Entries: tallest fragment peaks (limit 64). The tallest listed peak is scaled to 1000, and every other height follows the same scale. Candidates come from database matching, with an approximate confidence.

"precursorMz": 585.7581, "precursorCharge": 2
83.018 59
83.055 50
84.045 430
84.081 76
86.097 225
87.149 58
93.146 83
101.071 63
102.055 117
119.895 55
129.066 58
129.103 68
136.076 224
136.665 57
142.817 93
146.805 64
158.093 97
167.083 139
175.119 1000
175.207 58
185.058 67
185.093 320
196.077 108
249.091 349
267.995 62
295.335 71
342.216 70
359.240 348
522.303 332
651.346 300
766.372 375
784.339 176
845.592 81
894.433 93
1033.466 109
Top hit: M(ox)EQDEYALR
Confidence in the match: 99%
Modifications: oxidation on M1; Formula: C48H75N13O19S; Mass error: -0.5 ppm; Intensity explained: 68%; Bond coverage: 6 of 8; Protein match: Trifunctional enzyme subunit beta, mitochondrial (Hadhb, Q99JY0); Position in protein: 240-248
Peak identities: 84.045 immonium E-H2O, 86.097 immonium L/I, 101.071 immonium Q, 102.055 immonium E, 136.076 immonium Y, 158.093 y1-NH3, 175.119 y1, 249.091 a2, 342.216 y3-NH3, 359.240 y3, 522.303 y4, 651.346 y5, 766.372 y6, 894.433 y7

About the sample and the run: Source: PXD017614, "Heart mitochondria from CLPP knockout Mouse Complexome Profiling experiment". The analysed material came from Mus musculus. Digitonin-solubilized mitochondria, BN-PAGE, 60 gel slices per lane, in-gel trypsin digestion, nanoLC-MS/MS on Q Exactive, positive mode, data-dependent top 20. Experimental condition: material: heart mitochondria; extract: digitonin, BN-PAGE gel slices. Digestion of the proteins employed trypsin. The mass spectrometer used for acquisition was Q Exactive. Multiply charged fragments may be listed at their singly charged m/z, since the data were charge-deconvoluted.